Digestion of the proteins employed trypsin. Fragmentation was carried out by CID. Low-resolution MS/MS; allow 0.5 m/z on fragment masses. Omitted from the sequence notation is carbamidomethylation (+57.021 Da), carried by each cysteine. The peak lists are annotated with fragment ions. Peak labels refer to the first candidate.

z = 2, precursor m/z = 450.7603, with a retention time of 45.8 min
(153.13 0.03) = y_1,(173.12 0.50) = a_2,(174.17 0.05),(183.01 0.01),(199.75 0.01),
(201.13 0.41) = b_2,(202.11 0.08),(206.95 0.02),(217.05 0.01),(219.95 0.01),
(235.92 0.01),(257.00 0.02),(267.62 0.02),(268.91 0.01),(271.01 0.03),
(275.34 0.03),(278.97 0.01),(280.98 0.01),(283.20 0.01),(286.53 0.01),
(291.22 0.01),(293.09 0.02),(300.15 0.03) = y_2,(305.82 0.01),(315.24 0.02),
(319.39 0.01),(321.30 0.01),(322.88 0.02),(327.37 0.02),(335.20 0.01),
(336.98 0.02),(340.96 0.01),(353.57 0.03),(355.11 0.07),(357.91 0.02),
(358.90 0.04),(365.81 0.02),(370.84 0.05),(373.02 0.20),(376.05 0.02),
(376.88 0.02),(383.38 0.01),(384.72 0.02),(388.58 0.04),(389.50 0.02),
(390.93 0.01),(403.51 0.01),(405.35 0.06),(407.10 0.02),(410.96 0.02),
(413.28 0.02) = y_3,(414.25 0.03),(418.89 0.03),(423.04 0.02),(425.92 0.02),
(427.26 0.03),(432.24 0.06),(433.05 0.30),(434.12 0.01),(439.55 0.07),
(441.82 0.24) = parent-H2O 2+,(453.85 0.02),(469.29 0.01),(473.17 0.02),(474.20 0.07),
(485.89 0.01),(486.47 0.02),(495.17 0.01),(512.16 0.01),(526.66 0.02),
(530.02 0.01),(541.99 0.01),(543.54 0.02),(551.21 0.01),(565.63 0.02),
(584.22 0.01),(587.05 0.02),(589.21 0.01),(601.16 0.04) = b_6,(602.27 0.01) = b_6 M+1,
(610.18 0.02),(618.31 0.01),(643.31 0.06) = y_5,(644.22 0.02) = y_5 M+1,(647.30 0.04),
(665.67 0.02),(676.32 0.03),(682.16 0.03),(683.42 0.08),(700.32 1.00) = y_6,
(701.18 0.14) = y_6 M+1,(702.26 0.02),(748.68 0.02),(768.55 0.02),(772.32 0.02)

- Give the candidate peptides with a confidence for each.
  SLGTELFK(+6.02), 0.99

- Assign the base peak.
  The signal at m/z 700.32 corresponds to y_6, namely the last 6 residues (GTELFK), charge 1+.

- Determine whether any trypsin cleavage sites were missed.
  No site was missed.

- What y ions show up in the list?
  y1, y2, y3, y5 and y6.

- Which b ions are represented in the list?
  b2 and b6.